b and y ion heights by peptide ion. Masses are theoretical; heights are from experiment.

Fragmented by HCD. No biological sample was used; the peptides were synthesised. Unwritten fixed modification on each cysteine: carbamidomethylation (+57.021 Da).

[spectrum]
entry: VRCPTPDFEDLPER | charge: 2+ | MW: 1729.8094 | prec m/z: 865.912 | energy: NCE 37
idx,Mass,norm. int.,label
1,175.119,70,y_1
2,256.177,16,b_2
3,304.162,3,y_2
4,401.214,19,y_3
5,416.207,9,b_3
6,487.232,4,b_8 2+
7,514.298,100,y_4
8,614.308,8,b_5
9,629.325,10,y_5
10,738.327,4,y_12 2+
11,758.368,4,y_6
12,826.388,31,b_7
13,905.436,29,y_7
14,973.456,4,b_8
15,1020.463,4,y_8
16,1117.516,26,y_9
17,1217.526,72,b_10
18,1315.616,18,y_11
19,1330.610,8,b_11
20,1475.647,20,y_12
21,1556.705,4,b_13

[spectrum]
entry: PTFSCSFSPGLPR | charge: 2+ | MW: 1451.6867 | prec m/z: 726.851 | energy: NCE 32
idx,Mass,norm. int.,label
1,175.119,11,y_1
2,199.108,55,b_2
3,272.172,41,y_2
4,346.176,13,b_3
5,433.208,14,b_4
6,442.277,8,y_4
7,539.330,56,y_5
8,626.362,51,y_6
9,773.430,40,y_7
10,860.462,75,y_8
11,1020.493,64,y_9
12,1107.525,100,y_10
13,1254.594,83,y_11
14,1355.641,28,y_12

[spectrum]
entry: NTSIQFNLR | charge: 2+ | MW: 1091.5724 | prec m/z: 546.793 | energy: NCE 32
idx,Mass,norm. int.,label
1,175.119,67,y_1
2,216.098,27,b_2
3,288.203,9,y_2
4,303.130,12,b_3
5,402.246,15,y_3
6,549.314,85,y_4
7,677.373,100,y_5
8,790.457,67,y_6
9,877.489,94,y_7
10,978.537,9,y_8

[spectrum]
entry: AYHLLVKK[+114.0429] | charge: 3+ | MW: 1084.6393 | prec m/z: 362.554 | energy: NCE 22
idx,Mass,norm. int.,label
1,235.108,32,b_2
2,261.156,33,y_1
3,299.671,12,b_5 2+
4,372.167,65,b_3
5,389.251,18,y_2
6,413.253,31,b_7 2+
7,426.277,100,y_6 2+
8,485.251,36,b_4
9,488.319,23,y_3
10,507.808,25,y_7 2+
11,598.335,49,b_5
12,601.403,21,y_4
13,697.403,37,b_6
14,714.487,17,y_5

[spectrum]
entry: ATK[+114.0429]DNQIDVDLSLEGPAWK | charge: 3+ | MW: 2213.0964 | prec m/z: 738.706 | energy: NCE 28
idx,Mass,norm. int.,label
1,147.113,15,y_1
2,173.092,10,b_2
3,333.192,18,y_2
4,386.683,8,b_6 2+
5,415.230,9,b_3
6,443.225,9,b_7 2+
7,500.738,19,b_8 2+
8,501.282,25,y_4
9,530.257,7,b_4
10,550.273,3,b_9 2+
11,558.303,73,y_5
12,607.786,15,b_10 2+
13,644.300,9,b_5
14,664.328,8,b_11 2+
15,687.346,68,y_6
16,707.844,5,b_12 2+
17,772.358,34,b_6
18,800.430,45,y_7
19,842.931,5,y_15 2+
20,885.442,28,b_7
21,887.462,100,y_8
22,1099.538,12,b_9
23,1115.573,43,y_10
24,1214.565,26,b_10
25,1329.668,24,y_12

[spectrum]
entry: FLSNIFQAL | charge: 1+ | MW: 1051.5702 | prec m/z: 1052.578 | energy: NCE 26
idx,Mass,norm. int.,label
1,132.102,6,y_1
2,261.160,25,b_2
3,331.198,13,y_3
4,462.235,71,b_4
5,478.266,22,y_4
6,575.319,100,b_5
7,722.387,31,b_6
8,850.446,48,b_7

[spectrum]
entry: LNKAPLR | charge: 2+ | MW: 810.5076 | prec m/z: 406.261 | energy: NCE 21
idx,Mass,norm. int.,label
1,175.119,7,y_1
2,228.134,40,b_2
3,292.698,49,y_5 2+
4,349.719,94,y_6 2+
5,356.229,12,b_3
6,385.256,62,y_3
7,427.266,21,b_4
8,456.293,100,y_4
9,584.388,80,y_5
10,698.431,11,y_6

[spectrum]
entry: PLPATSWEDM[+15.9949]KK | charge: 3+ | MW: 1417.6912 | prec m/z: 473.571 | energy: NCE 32
idx,Mass,norm. int.,label
1,147.113,16,y_1
2,211.144,52,b_2
3,211.625,3,y_3 2+
4,269.139,3,y_4 2+
5,275.208,10,y_2
6,308.197,2,b_3
7,379.234,5,b_4
8,422.243,18,y_3
9,426.700,6,y_6 2+
10,470.216,9,y_7 2+
11,480.282,3,b_5
12,520.740,19,y_8 2+
13,537.270,23,y_4
14,556.258,18,y_9 2+
15,567.314,4,b_6
16,604.784,100,y_10 2+
17,661.326,7,y_11 2+
18,666.313,32,y_5
19,852.392,22,y_6
20,939.424,25,y_7
21,1040.472,36,y_8
22,1111.509,20,y_9

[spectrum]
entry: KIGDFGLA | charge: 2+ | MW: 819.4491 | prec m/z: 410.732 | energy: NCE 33
idx,Mass,norm. int.,label
1,203.139,15,y_2
2,242.186,5,b_2
3,299.208,8,b_3
4,414.235,33,b_4
5,561.303,14,b_5
6,618.325,100,b_6
7,731.409,20,b_7